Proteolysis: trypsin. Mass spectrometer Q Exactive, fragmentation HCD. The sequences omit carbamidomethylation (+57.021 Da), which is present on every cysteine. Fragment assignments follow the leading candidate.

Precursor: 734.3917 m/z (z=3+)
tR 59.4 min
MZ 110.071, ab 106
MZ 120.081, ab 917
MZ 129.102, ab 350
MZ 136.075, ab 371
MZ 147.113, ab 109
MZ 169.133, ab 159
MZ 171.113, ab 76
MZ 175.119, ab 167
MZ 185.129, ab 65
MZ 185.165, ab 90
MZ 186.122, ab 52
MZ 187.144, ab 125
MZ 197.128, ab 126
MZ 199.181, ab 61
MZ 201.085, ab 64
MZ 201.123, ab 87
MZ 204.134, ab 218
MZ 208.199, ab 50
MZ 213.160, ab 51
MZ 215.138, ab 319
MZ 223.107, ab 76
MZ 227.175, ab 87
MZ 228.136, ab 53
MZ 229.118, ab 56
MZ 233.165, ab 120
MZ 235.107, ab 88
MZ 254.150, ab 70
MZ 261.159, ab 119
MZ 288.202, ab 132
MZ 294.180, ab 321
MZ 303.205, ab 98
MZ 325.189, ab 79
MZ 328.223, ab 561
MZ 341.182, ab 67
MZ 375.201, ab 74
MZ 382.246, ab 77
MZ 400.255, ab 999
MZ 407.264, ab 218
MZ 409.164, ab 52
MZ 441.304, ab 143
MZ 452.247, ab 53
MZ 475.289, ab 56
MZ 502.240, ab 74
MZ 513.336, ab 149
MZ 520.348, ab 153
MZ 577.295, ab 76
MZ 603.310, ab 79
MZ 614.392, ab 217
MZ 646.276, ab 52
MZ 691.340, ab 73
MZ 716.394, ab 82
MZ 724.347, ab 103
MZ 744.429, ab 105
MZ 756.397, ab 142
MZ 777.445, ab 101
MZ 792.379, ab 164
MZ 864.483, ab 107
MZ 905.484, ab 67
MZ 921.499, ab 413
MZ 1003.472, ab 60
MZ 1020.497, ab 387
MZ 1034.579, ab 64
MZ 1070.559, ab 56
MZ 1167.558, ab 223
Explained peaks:
147.113 y1 +K
204.134 y2 +G
303.205 y3 +V
400.255 y4 +P
513.336 y5 +L
614.392 y6 +T
777.445 y7 +Y
864.483 y8 +S
921.499 y9 +G
1034.579 y10 +L
577.295 b5
691.340 b6 +N
792.379 b7 +T
905.484 b8 +L
1020.497 b9 +D
1167.558 b10 +F
129.102 y1-H2O
186.122 y2-H2O
382.246 y4-H2O
452.247 y9-H2O++
1003.472 b9-NH3
502.240 b9-NH3++
169.133 int. PV-CO
171.113 int. LG
187.144 int. TL-CO
197.128 int. PV
201.123 int. ID-CO
215.138 int. TL
229.118 int. ID
233.165 int. FL-CO
254.150 int. PVG
261.159 int. FL
120.081 imm F
136.075 imm Y
Candidate: KIDGYNTLDFLGSYTLPVGK 0.99
Monoisotopic mass: 2200.1416 Da
Precursor error: +5.3 ppm
Explained intensity: 66%
Bond coverage: 15 of 19
Precursor neutral mass: 2200.153 Da
Order not fixed by the main ion series: K1-Y5